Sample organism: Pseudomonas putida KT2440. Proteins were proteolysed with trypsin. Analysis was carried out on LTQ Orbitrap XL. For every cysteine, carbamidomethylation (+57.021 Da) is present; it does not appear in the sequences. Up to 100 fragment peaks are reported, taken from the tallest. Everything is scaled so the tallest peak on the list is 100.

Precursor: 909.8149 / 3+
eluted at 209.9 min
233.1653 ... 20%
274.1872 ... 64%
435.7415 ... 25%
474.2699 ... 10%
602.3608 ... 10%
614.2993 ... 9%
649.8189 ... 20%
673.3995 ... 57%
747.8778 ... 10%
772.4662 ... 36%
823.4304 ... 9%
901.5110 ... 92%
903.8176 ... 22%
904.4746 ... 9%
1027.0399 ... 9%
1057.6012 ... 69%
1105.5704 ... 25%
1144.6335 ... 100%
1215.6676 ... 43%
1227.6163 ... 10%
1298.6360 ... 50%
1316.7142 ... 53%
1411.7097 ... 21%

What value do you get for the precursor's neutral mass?
Evaluating 3 × (m/z − 1.00728) gives 2726.423 Da.

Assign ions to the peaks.
274.1872 y2, 474.2699 y4, 602.3608 y5, 673.3995 y6, 772.4662 y7, 901.5110 y8, 1057.6012 y10, 1144.6335 y11, 1215.6676 y12, 1316.7142 y13, 1105.5704 y22(2+), 1227.6163 b12, 614.2993 b12(2+), 1298.6360 b13, 649.8189 b13(2+), 1411.7097 b14, 747.8778 b15-H2O(2+), 233.1653 a2, 903.8176 precursor-H2O(3+)

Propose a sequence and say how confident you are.
LFGSIGTHDIADALTASGVEVAKAEVR (99%)